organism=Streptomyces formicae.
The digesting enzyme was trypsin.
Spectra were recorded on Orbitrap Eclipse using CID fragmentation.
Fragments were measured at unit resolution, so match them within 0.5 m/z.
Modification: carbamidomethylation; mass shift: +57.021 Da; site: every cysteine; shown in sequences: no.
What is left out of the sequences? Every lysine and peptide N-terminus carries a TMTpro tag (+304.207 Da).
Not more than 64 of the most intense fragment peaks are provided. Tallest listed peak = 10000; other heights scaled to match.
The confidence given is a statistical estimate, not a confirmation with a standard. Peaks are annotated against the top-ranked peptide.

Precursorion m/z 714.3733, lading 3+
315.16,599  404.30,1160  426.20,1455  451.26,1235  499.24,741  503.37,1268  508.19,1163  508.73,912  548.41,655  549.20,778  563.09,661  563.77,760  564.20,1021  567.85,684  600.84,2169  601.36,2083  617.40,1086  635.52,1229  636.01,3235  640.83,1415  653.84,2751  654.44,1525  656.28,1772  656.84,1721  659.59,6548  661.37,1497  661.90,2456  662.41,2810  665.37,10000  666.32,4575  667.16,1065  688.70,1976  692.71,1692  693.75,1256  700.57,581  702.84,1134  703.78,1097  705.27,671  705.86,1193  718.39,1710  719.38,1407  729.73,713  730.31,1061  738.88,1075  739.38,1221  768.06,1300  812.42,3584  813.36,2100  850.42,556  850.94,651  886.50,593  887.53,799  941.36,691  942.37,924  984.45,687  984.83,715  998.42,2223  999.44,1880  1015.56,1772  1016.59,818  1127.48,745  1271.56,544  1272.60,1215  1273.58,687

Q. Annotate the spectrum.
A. 665.37 [y5] | 812.42 [y6 +F] | 941.36 [y7 +E] | 998.42 [y8 +G] | 404.30 [b1 +V] | 503.37 [b2 +V] | 617.40 [b4 +GG] | 718.39 [b5 +T] | 886.50 [b7 +PA] | 1015.56 [b8 +E] | 508.19 [b8++] | 600.84 [b10++ +QG] | 739.38 [b12++ +EF] | 984.45 [b16++] | 700.57 [b5-H2O] | 499.24 [b8-H2O++] | 666.32 [y5 13C] | 813.36 [y6 13C] | 1016.59 [b8 13C]

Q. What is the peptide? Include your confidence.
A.
#1 VVGGTPAEQGEFPFM[+15.9949]VR - 99%

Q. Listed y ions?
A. y5, y6, y7 and y8.